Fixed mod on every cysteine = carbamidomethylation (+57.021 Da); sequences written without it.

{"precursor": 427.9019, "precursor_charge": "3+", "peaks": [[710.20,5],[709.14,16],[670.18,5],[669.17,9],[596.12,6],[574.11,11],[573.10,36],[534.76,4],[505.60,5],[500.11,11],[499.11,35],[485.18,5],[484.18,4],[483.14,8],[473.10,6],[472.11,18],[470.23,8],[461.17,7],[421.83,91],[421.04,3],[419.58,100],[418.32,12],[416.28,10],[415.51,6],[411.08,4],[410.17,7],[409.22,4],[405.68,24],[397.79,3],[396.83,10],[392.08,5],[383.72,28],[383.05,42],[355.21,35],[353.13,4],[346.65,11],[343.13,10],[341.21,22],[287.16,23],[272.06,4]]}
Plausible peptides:
#1 LRNDPLTEAPR 0.99
Mods: none; Chemical formula: C54H92N18O18; Theoretical neutral mass: 1280.6837 Da; Mass error: +0.1 ppm; Matched intensity: 56%; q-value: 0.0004; Protein: NADH:flavin oxidoreductase/NADH oxidase N-terminal domain-containing protein (KP509_34G043100, A0A8T2QKV0); Residues: 29-39; Organism: Ceratopteris richardii; Stretches of unproven order: L1-D4, P10-R11
Annotation: 272.06 y2, 287.16 y5++, 343.13 y3, 346.65 b6-NH3++ or b6-H2O++, 355.21 b6++, 392.08 y7++, 396.83 b7-H2O++, 405.68 b7++, 421.83 parent-H2O+++, 470.23 b8++, 472.11 y4, 473.10 y4 isotope, 499.11 b4, 500.11 b4 isotope, 505.60 b9++, 573.10 y5, 574.11 y5 isotope, 596.12 b5, 709.14 b6, 710.20 b6 isotope

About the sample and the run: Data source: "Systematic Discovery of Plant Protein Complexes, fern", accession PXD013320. The analysed material came from Ceratopteris richardii. The sample: run type: fraction series; material: frond extract; extract: native extract, size exclusion chromatography. Enzyme: trypsin. The measurements were made on Orbitrap Fusion. MS2 resolution: low (0.5 m/z tolerance).